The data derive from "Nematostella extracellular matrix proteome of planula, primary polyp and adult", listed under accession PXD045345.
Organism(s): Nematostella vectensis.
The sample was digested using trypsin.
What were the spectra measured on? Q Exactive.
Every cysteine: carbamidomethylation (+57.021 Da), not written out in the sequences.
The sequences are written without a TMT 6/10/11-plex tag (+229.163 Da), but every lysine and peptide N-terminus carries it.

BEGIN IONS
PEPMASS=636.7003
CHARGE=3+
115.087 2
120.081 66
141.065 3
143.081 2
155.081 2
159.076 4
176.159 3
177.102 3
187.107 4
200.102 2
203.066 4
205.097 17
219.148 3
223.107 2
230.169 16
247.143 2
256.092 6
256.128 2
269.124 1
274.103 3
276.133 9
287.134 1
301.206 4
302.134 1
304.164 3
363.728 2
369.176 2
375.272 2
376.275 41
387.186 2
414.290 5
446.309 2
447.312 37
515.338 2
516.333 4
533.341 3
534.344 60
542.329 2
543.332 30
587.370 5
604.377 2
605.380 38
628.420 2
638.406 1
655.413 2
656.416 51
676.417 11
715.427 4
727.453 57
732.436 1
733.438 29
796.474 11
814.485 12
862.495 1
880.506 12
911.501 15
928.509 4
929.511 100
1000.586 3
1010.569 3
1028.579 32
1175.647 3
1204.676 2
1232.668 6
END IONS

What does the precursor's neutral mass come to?
1907.079 Da, calculated as (m/z − 1.00728) × 3.

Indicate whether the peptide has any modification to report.
No.

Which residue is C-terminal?
Lysine, i.e. K.

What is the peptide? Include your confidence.
ALELASDVFGAASAK
Match confidence: 99%

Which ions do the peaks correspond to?
- b7, 929.511
- Imm-F, 120.081
- y3, 534.344
- b5, 727.453
- b4, 656.416
- y1, 376.275
- y4, 605.380
- y2, 447.312
- b8, 1028.579
- b3, 543.332
- y6, 733.438
- internal FG, 205.097
- whole tag, 230.169
- b7-H2O, 911.501
- y7, 880.506
- b6, 814.485
- b6-H2O, 796.474
- y5, 676.417
- internal FGA, 276.133
- b10, 1232.668
- internal ASD-H2O, 256.092
- b2, 414.290
- y4-H2O, 587.370
- internal AS, 159.076
- b1, 301.206
- internal SD, 203.066
- y6-H2O, 715.427
- y3-H2O, 516.333
- a8, 1000.586
- internal ASD, 274.103
- internal AS-H2O, 141.065
- internal VF-CO, 219.148
- b9, 1175.647
- b8-H2O, 1010.569
- internal FG-CO, 177.102
- internal VFG, 304.164
- internal VF, 247.143
- internal GAA, 200.102
- internal AA, 143.081
- internal AA-CO, 115.087
- internal LASD, 387.186
- a10, 1204.676
- a4, 628.420
- a3, 515.338
- b4-H2O, 638.406
- y7-H2O, 862.495
- internal SDV, 302.134
- internal GAAS, 287.134

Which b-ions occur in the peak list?
b1, b2, b3, b4, b5, b6, b7, b8, b9 and b10.

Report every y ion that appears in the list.
y1, y2, y3, y4, y5, y6 and y7.

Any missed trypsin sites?
Missed cleavages: none.

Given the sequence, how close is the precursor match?
Calculated m/z 636.6996 implies an error of +1.1 ppm.